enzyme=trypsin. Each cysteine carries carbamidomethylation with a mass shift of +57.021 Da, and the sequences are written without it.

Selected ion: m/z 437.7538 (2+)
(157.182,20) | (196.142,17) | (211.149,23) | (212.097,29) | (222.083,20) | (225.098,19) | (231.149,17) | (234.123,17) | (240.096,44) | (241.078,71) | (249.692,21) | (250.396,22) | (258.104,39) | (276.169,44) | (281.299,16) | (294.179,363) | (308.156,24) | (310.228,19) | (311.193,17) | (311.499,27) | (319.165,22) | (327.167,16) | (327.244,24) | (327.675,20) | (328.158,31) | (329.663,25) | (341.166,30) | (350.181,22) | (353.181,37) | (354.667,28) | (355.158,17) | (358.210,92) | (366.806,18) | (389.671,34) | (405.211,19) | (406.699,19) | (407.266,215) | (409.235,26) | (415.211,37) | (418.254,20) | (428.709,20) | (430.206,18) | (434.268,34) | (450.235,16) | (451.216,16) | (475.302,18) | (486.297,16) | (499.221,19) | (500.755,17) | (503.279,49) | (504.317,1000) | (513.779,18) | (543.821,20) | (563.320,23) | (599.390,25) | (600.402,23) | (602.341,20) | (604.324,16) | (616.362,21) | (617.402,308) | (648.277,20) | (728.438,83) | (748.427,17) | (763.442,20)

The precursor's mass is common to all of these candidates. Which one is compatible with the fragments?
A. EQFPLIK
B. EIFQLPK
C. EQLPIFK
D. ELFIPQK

Final answer: C, EQLPIFK. b and y ions matched to peaks: 2 for A, 0 for B, 5 for C and 1 for D.

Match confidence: very strong
Identified fragments: 240.10 [b(2)-H2O+] | 241.08 [b(2)-NH3+] | 258.10 [b(2)+] | 276.17 [y(2)-H2O+] | 294.18 [y(2)+] | 353.18 [b(3)-H2O+] | 358.21 [int(PIF)] | 407.27 [y(3)+] | 450.24 [b(4)-H2O+] | 451.22 [b(4)-NH3+] | 504.32 [y(4)+] | 563.32 [b(5)-H2O+] | 617.40 [y(5)+] | 728.44 [y(6)-NH3+]